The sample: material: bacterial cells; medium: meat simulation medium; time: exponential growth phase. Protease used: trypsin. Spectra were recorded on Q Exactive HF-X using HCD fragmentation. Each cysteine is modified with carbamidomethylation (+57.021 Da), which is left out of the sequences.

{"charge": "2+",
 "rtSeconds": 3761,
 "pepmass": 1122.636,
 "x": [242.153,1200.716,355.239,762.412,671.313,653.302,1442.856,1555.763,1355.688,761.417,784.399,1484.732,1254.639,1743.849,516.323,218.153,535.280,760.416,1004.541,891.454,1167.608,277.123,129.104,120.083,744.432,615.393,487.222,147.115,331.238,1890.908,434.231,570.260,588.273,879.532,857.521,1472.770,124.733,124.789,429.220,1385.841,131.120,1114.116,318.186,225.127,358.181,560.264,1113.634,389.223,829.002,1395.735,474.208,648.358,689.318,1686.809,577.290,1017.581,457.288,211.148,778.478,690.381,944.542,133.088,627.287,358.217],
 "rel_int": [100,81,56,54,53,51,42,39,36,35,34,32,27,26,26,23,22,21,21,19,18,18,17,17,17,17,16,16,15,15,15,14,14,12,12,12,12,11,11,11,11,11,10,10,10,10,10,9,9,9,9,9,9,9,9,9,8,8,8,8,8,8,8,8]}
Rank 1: (-17.03)-QVFETTLGGKPFVIEVGQIAK [confident]
Modifications: cyclisation to pyroglutamate on the N-terminus
Formula: C105H166N24O30
Monoisotopic mass: 2243.2202 Da
Intensity explained: 39%
Cleavages seen: 15 of 20
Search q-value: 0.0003
Protein match: Polyribonucleotide nucleotidyltransferase (pnp, A0A1D2KHP7)
Residues: 5-25
Organism: Brochothrix thermosphacta
Order taken from the database: Q1-V2, G9-K10, P11-V13, G17-Q18
Assignments:
y1: 147.115
y2: 218.153
y3: 331.238
y5: 516.323
y6: 615.393
y7: 744.432
y8: 857.521
y11: 1200.716
y13: 1385.841
y14: 1442.856
y15²⁺: 778.478
y16²⁺: 829.002
y17²⁺: 879.532
y19²⁺: 1017.581
b3: 358.181
b4: 487.222
b5: 588.273
b6: 689.318
y1-H2O: 129.104
b5-H2O: 570.260
b6-H2O: 671.313
b7-H2O: 784.399
parent-H2O²⁺: 1113.634
parent-NH3²⁺: 1114.116
internal PFVI: 457.288
immonium F: 120.083
Likely interfering peptide: IQLFGMAETSYLENLTSAEK (2+), giving b2 242.153, b3 355.239, y4 434.231, y5 535.280, b7 761.417, y7 762.412, y8 891.454, y9 1004.541, y10 1167.608, y11 1254.639, y12 1355.688, y13 1484.732, y14 1555.763, y15 1686.809, y17 1890.908